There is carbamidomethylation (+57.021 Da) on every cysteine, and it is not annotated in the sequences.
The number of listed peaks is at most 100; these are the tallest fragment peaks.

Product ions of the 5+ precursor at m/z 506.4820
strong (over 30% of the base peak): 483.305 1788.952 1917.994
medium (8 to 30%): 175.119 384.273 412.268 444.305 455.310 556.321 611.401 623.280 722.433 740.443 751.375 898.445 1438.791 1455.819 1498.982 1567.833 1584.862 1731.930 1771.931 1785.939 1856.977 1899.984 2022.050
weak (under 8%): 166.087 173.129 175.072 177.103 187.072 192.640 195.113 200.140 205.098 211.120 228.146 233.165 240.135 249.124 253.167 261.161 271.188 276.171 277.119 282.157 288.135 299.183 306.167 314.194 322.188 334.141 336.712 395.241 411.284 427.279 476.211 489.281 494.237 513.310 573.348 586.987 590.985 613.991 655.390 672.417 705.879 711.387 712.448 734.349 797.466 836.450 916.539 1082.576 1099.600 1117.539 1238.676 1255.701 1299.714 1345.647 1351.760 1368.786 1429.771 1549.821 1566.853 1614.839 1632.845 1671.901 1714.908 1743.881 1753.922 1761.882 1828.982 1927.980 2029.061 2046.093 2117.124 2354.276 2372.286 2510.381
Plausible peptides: {"ARAIAKEGFESIRQGGNAVEIRR": 0.95}
Modifications: none
Theoretical neutral mass: 2527.3732 Da
Mass error: +0.2 ppm
Matched intensity: 78%
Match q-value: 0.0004
Precursor neutral mass: 2527.374 Da
Specificity: one end was not made by the enzyme
Residues whose order the peaks leave open: A1-R2, Q14-G16, I21-R22
Matched peaks: {"175.119": "y1", "177.103": "int. GF-CO", "187.072": "int. EG", "200.140": "int. AK", "205.098": "int. GF", "211.120": "b2-NH3", "228.146": "b2", "249.124": "int. FE-CO", "271.188": "a3", "277.119": "int. FE", "282.157": "b3-NH3", "299.183": "b3", "314.194": "y2-NH3", "334.141": "int. EGF", "336.712": "y5^2", "384.273": "a4", "395.241": "b4-NH3", "412.268": "b4", "427.279": "y3-NH3", "444.305": "y3", "455.310": "a5", "483.305": "b5", "556.321": "y4-NH3", "573.348": "y4", "611.401": "b6", "655.390": "y5-NH3", "672.417": "y5", "712.448": "a7", "722.433": "b7-H2O", "740.443": "b7", "797.466": "b8", "836.450": "b16^2", "1082.576": "y10-NH3", "1099.600": "y10", "1238.676": "y11-NH3", "1255.701": "y11", "1351.760": "y12-NH3", "1368.786": "y12", "1438.791": "y13-NH3", "1455.819": "y13", "1566.853": "y14-H2O", "1567.833": "y14-NH3", "1584.862": "y14", "1671.901": "b16", "1714.908": "y15-NH3", "1731.930": "y15", "1771.931": "y16-NH3", "1785.939": "b17", "1788.952": "y16", "1828.982": "a18", "1856.977": "b18", "1899.984": "y17-H2O", "1917.994": "y17", "2029.061": "y18-NH3", "2046.093": "y18", "2117.124": "y19", "2354.276": "b22"}

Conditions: In terms of species, the sample is from Caenorhabditis elegans. Conditions of this sample: strain: syp-4::ha(ie29); gfp::cosa-1(meIs8); genotype: HA-tagged SYP-4, GFP-tagged COSA-1; material: meiotic nuclei from germline; time: young adult (48 hours after L1); medium: peptone-enriched nematode growth medium with E. coli OP50; treatment: bait: anti-HA antibody (SYP-4::HA); extract: anti-HA immunoprecipitation, in-gel digestion. Proteolysis was carried out with chymotrypsin.